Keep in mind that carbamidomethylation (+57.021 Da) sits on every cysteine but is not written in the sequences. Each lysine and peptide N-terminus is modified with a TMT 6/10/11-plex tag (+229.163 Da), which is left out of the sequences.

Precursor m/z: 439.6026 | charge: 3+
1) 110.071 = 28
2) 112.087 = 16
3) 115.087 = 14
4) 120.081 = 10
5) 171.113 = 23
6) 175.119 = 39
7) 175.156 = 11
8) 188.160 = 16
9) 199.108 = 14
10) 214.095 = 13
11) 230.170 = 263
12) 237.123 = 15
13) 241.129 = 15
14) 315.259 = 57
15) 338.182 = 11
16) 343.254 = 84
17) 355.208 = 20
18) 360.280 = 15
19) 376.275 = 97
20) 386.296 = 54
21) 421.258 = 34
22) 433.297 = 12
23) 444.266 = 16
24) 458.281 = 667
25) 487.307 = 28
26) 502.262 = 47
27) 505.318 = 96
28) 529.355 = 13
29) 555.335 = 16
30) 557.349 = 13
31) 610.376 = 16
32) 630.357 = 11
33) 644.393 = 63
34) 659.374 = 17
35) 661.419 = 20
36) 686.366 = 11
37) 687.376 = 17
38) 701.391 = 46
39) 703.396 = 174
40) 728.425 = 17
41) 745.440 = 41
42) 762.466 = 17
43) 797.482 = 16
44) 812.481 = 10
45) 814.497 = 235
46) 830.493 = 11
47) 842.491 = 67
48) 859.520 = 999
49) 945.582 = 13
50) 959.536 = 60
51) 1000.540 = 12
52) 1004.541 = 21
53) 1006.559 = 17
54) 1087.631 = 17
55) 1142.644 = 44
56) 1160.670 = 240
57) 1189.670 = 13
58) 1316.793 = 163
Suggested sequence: IDPTREK - secure
Formula: C52[13C]8H103N13[15N]2O17 | Theoretical neutral mass: 1315.7865 Da | Explained intensity: 67% | Cleavages seen: 6 of 6 | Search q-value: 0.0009 | Protein's organism: Homo sapiens | Stretches of unproven order: none
Ions assigned:
1) 110.071 = 28 <?>
2) 112.087 = 16 <Imm-R-NH3>
3) 115.087 = 14 <?>
4) 120.081 = 10 <?>
5) 171.113 = 23 <int. PT-CO>
6) 175.119 = 39 <?>
7) 175.156 = 11 <?>
8) 188.160 = 16 <?>
9) 199.108 = 14 <int. PT>
10) 214.095 = 13 <?>
11) 230.170 = 263 <intact tag>
12) 237.123 = 15 <?>
13) 241.129 = 15 <?>
14) 315.259 = 57 <a1>
15) 338.182 = 11 <?>
16) 343.254 = 84 <b1>
17) 355.208 = 20 <int. PTR>
18) 360.280 = 15 <?>
19) 376.275 = 97 <y1>
20) 386.296 = 54 <?>
21) 421.258 = 34 <y5-H2O++>
22) 433.297 = 12 <?>
23) 444.266 = 16 <?>
24) 458.281 = 667 <b2>
25) 487.307 = 28 <y2-H2O>
26) 502.262 = 47 <?>
27) 505.318 = 96 <y2>
28) 529.355 = 13 <?>
29) 555.335 = 16 <b3>
30) 557.349 = 13 <?>
31) 610.376 = 16 <?>
32) 630.357 = 11 <?>
33) 644.393 = 63 <y3-NH3>
34) 659.374 = 17 <?>
35) 661.419 = 20 <y3>
36) 686.366 = 11 <?>
37) 687.376 = 17 <?>
38) 701.391 = 46 <?>
39) 703.396 = 174 <?>
40) 728.425 = 17 <?>
41) 745.440 = 41 <y4-NH3>
42) 762.466 = 17 <y4>
43) 797.482 = 16 <?>
44) 812.481 = 10 <b5>
45) 814.497 = 235 <?>
46) 830.493 = 11 <?>
47) 842.491 = 67 <y5-NH3>
48) 859.520 = 999 <y5>
49) 945.582 = 13 <?>
50) 959.536 = 60 <?>
51) 1000.540 = 12 <?>
52) 1004.541 = 21 <?>
53) 1006.559 = 17 <?>
54) 1087.631 = 17 <?>
55) 1142.644 = 44 <?>
56) 1160.670 = 240 <?>
57) 1189.670 = 13 <?>
58) 1316.793 = 163 <precursor>

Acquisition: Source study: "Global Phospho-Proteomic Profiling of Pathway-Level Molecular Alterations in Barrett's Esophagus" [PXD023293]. Organism: Homo sapiens. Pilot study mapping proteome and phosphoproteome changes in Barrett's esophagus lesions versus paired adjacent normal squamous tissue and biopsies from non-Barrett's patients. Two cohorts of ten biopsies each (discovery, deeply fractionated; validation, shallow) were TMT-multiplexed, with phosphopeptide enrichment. Sample details: material: esophageal biopsy; multiplexed: Barrett's esophagus, paired adjacent normal and non-Barrett's control biopsies. Digested with trypsin. The peptides were measured on Q Exactive HF-X. These are deconvoluted peaks, so an ion of higher charge, the precursor included, can appear at its 1+ m/z.